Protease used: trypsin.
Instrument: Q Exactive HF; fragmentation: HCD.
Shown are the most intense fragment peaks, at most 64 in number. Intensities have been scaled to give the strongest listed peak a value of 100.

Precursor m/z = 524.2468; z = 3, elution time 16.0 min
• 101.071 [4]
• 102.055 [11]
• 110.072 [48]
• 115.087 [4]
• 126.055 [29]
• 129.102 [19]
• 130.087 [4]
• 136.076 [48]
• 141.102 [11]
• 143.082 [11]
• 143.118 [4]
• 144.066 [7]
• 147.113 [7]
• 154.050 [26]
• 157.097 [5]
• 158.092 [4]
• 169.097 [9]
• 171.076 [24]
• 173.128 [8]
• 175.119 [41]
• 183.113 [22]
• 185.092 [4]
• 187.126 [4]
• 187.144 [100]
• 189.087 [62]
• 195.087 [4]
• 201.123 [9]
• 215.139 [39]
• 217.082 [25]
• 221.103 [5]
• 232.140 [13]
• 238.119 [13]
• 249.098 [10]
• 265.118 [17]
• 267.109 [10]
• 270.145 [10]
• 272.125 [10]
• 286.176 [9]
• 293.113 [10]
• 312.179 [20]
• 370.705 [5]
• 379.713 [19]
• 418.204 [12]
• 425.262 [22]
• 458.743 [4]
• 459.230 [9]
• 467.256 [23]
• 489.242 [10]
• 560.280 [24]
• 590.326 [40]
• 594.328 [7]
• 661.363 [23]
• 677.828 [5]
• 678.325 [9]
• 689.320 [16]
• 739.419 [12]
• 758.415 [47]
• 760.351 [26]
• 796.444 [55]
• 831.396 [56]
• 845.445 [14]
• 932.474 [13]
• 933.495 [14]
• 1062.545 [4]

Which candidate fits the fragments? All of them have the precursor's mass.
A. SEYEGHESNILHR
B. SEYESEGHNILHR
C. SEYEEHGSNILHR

Answer: C
Looking at matched b and y ions, we get 7 for A, 6 for B and 10 for C.

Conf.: 0.99
Ion assignments: 102.055 Imm-E, 110.072 Imm-H, 136.076 Imm-Y, 158.092 y1-NH3, 175.119 y1, 189.087 a2, 217.082 b2, 312.179 y2, 425.262 y3, 458.743 y8-NH3++, 467.256 y8++, 677.828 y11++, 739.419 y6, 796.444 y7, 933.495 y8, 1062.545 y9
Looks chimeric with: TLAAEAAGEGR, charge 2, m/z 523.27; its peaks: 215.139 b2, 232.140 y2, 286.176 b3, 418.204 y4, 489.242 y5, 560.280 y6, 689.320 y7, 831.396 y9